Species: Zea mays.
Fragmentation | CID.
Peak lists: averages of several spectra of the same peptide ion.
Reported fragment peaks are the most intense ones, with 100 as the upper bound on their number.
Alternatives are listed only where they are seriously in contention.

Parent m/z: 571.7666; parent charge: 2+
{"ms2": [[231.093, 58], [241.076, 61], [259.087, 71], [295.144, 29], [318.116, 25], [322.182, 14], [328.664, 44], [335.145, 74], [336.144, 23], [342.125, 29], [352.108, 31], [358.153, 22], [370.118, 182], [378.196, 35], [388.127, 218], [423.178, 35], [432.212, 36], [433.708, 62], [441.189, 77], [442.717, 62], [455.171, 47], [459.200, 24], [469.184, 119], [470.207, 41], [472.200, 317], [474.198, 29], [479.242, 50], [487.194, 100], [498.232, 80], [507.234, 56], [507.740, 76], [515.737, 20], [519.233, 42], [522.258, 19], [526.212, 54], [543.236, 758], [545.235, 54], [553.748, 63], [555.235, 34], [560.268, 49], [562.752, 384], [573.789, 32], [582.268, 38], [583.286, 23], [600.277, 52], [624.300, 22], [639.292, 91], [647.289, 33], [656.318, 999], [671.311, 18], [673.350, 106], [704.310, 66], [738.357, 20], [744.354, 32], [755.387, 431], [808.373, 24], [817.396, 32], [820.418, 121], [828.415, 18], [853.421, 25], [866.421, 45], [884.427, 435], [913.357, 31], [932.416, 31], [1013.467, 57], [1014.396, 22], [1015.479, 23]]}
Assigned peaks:
m/z 231.09: a2
m/z 241.08: b2-H2O
m/z 259.09: b2
m/z 318.12: y2-NH3
m/z 322.18: int(LAH)
m/z 328.66: y5²⁺
m/z 335.15: y2
m/z 336.14: y2 iso1
m/z 358.15: int(EEV)
m/z 370.12: b3-H2O
m/z 378.20: y6²⁺
m/z 388.13: b3
m/z 433.71: y7-H2O²⁺
m/z 442.72: y7²⁺
m/z 455.17: y3-NH3
m/z 459.20: a4
m/z 469.18: b4-H2O
m/z 472.20: y3
m/z 487.19: b4
m/z 498.23: y8-H2O²⁺
m/z 507.23: y8²⁺
m/z 526.21: y4-NH3
m/z 543.24: y4
m/z 562.75: prec-H2O²⁺
m/z 582.27: b5-H2O
m/z 600.28: b5
m/z 639.29: y5-NH3
m/z 656.32: y5
m/z 671.31: b6
m/z 738.36: y6-NH3
m/z 755.39: y6
m/z 808.37: b7
m/z 866.42: y7-H2O
m/z 884.43: y7
m/z 1013.47: y8
Possible peptides:
- EEEVLAHC(cam)R - 99%
Calculated mass: 1141.5186 Da; Bonds covered: 7 of 8; Order taken from the database: C8-R9